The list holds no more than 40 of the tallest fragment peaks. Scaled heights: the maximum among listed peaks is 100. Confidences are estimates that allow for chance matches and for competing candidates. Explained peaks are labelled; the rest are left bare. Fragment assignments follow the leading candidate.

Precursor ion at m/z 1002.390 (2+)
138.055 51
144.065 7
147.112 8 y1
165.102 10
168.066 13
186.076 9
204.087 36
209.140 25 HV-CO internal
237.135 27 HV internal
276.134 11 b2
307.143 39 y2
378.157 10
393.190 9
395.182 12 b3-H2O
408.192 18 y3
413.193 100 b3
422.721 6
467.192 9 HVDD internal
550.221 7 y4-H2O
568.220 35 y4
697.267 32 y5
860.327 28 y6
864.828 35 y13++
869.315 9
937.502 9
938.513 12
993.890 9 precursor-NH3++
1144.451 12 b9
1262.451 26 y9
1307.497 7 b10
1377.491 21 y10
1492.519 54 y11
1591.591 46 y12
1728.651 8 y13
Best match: FQHVDDC(+57.02)NQYEC(+57.02)TC(+57.02)K (near certain)
Modifications: carbamidomethylation on C7, carbamidomethylation on C12 and carbamidomethylation on C14 | Chemical formula: C81H118N24O30S3 | Backbone bonds with an ion: 11 of 14 | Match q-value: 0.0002 | Taxon: Dreissena polymorpha

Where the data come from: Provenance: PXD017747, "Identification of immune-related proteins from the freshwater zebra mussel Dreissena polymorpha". Material from Dreissena polymorpha was analysed. Proteolysis: trypsin. Instrument = Q Exactive HF.